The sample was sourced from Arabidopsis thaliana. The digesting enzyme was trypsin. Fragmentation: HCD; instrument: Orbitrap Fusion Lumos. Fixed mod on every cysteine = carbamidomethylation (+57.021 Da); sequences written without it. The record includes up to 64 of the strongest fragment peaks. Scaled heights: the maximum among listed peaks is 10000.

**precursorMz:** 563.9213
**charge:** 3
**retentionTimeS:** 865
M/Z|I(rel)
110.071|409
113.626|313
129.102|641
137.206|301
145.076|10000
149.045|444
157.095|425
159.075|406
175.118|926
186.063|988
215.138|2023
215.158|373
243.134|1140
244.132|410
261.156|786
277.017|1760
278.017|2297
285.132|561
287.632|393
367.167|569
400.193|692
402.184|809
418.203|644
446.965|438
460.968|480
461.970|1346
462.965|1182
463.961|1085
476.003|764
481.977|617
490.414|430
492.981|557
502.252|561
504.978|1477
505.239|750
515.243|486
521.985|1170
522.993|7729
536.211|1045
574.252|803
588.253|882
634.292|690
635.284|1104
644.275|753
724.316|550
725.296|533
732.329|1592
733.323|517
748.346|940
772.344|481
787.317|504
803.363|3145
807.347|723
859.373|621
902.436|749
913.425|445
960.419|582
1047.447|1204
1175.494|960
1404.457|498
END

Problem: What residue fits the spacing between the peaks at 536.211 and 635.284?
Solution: The interval measures 99.073 and matches valine (V), residue mass 99.068.

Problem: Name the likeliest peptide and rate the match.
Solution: IEGSQGASTSHVCDNK
Estimated confidence: 99%

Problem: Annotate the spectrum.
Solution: 110.07 is imm. H | 129.10 is y1-H2O+ | 215.14 is a2+ | 243.13 is b2+ | 244.13 is y2-NH3+ | 261.16 is y2+ | 515.24 is b5+ | 536.21 is y4+ | 588.25 is y11++ | 635.28 is y5+ | 724.32 is y14++ | 772.34 is y6+ | 859.37 is y7+ | 960.42 is y8+ | 1047.45 is y9+ | 1175.49 is y11+

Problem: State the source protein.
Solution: Mediator of RNA polymerase II transcription subunit 12 (MED12, H3K2Y6), residues 936 to 951 (not unique: other genes encoding it, 3).